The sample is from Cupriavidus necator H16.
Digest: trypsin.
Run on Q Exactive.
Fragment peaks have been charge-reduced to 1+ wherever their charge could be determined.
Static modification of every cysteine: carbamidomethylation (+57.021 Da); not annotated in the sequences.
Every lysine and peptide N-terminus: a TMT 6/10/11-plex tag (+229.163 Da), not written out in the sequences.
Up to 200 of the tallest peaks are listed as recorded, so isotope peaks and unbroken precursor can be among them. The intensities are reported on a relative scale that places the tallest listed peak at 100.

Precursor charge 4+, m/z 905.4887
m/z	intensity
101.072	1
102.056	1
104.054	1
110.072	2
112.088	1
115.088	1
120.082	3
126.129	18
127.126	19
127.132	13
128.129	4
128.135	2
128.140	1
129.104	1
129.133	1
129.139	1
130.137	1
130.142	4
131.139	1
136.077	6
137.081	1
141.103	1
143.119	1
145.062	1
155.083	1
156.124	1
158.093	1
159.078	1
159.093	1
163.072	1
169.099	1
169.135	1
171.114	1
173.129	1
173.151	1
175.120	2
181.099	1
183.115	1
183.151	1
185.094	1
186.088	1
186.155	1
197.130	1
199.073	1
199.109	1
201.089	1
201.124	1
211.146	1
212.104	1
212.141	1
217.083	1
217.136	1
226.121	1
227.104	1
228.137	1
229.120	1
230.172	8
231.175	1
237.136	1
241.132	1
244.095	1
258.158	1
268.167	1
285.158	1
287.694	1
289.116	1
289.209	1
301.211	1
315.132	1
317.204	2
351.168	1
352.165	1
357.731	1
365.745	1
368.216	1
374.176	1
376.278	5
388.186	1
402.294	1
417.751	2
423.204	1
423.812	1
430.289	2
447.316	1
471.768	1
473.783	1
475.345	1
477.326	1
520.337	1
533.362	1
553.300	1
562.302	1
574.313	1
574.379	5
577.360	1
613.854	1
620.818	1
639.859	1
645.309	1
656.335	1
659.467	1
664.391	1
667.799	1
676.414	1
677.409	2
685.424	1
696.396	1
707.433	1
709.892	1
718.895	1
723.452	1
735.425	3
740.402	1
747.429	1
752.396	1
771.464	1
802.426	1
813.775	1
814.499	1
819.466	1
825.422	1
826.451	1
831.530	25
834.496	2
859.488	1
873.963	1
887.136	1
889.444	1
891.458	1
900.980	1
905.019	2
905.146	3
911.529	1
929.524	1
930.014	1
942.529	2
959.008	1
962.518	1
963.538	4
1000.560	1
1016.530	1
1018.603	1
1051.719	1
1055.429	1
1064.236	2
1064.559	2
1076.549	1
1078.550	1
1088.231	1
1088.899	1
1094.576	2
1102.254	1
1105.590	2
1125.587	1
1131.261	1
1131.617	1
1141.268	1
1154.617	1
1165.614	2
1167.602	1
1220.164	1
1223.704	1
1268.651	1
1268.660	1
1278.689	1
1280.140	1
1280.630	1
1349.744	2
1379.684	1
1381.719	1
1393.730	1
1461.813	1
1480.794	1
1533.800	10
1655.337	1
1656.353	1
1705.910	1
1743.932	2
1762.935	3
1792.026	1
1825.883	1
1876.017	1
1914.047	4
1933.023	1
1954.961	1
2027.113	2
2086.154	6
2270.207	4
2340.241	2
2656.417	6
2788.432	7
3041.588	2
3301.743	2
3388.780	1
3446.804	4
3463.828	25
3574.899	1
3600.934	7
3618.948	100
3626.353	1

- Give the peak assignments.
  376.278 = y1 +K | 477.326 = y2 +T | 574.379 = y3 +P | 287.694 = y3++ | 365.745 = y4++ +R | 831.530 = y5 +T | 473.783 = y6++ +D | 639.859 = y9++ +FNA | 1349.744 = y10 +A | 1705.910 = y13 +LNE | 1762.935 = y14 +G | 1876.017 = y15 +L | 2086.154 = y17 +PI | 2656.417 = y22 | 317.204 = b1 +S | 430.289 = b2 +L | 577.360 = b3 +F | 664.391 = b4 +S | 735.425 = b5 +A | 834.496 = b6 +V | 963.538 = b7 +E | 1094.576 = b8 +M | 1165.614 = b9 +A | 709.892 = b11++ +PR | 1533.800 = b12 +D | 1743.932 = b14 +PI | 1914.047 = b16 +LG | 2027.113 = b17 +L | 2270.207 = b19 +NE | 2788.432 = b24 | 814.499 = y5-NH3 | 929.524 = y6-NH3 | 1000.560 = y7-NH3 | 2340.241 = y19-NH3 | 289.209 = a1 | 402.294 = a2 | 707.433 = a5 | 3618.948 = prec | 285.158 = int. GLN | 315.132 = int. NEA | 102.056 = imm. E | 104.054 = imm. M | 112.088 = imm. R-NH3 | 120.082 = imm. F | 230.172 = cleaved tag | 126.129 = reporter | 127.126 = reporter | 127.132 = reporter | 128.129 = reporter | 128.135 = reporter | 128.140 = reporter | 129.133 = reporter | 129.139 = reporter | 130.137 = reporter | 130.142 = reporter | 131.139 = reporter | 231.175 = cleaved tag iso1

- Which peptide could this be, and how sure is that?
  SLFSAVEMAPRDPILGLNEAFNADTRPTK
Estimated probability: 99%